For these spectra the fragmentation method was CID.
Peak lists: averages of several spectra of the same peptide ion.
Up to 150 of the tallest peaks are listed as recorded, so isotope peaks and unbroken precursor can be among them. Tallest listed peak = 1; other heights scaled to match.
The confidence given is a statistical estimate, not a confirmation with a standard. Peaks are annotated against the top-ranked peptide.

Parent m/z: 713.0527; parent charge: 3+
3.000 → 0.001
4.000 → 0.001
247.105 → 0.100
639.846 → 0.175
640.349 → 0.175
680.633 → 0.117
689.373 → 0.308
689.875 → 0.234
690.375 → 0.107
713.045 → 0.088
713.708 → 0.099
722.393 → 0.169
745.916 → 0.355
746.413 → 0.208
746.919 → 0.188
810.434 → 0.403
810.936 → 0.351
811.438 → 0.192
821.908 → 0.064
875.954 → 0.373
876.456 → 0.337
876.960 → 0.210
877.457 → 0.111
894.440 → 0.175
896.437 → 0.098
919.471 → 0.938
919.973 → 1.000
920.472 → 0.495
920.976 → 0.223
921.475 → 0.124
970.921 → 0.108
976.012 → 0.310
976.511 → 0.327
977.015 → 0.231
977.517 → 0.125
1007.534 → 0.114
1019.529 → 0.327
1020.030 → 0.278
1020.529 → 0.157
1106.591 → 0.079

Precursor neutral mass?
The calculation (m/z − 1.00728) × 3 returns 2136.136 Da.

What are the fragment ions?
y12++ = 639.846, y12++ 13C = 640.349, y13++ = 689.373, y13++ 13C = 689.875, y13++ 13C2 = 690.375, precursor+++ = 713.045, y6 = 722.393, y14++ = 745.916, y14++ 13C = 746.413, y14++ 13C2 = 746.919, y15++ = 810.434, y15++ 13C = 810.936, y15++ 13C2 = 811.438, y16++ = 875.954, y16++ 13C = 876.456, y16++ 13C2 = 876.960, y16++ 13C3 = 877.457, y8 = 894.440, y17++ = 919.471, y17++ 13C = 919.973, y17++ 13C2 = 920.472, y17++ 13C3 = 920.976, y18++ = 976.012, y18++ 13C = 976.511, y18++ 13C2 = 977.015, y18++ 13C3 = 977.517, y9 = 1007.534, y19++ = 1019.529, y19++ 13C = 1020.030, y19++ 13C2 = 1020.529, y10 = 1106.591

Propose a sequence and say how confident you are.
VSISMELVTAVLGDHGQRPK
ID confidence: firm, 99%

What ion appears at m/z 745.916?
m/z 745.916, ion y14++, the last 14 residues (LVTAVLGDHGQRPK), charge 2+.

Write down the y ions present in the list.
y6, y8, y9, y10, y12, y13, y14, y15, y16, y17, y18 and y19.